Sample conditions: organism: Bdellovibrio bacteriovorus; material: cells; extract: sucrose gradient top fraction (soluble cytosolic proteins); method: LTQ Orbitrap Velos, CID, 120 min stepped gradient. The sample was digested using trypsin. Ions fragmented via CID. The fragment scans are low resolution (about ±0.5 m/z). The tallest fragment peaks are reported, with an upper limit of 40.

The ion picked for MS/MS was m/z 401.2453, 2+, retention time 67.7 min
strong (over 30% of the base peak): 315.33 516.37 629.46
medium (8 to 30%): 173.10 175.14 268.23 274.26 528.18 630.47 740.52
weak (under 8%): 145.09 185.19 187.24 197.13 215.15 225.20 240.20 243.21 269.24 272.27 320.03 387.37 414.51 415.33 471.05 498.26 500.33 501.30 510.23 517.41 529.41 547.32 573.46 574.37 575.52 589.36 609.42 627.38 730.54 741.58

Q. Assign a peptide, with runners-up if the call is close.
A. ATLELVR (confident, 99%)

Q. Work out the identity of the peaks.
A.
175.14 → y1
274.26 → y2
387.37 → y3
516.37 → y4
629.46 → y5
315.33 → y5²⁺
730.54 → y6
173.10 → b2
415.33 → b4
528.18 → b5
627.38 → b6
498.26 → y4-H2O
268.23 → b3-H2O
609.42 → b6-H2O
145.09 → a2
500.33 → a5
517.41 → y4 isotope
630.47 → y5 isotope

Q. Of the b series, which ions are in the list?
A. b2, b4, b5 and b6.

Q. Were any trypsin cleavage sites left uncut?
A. Zero missed sites.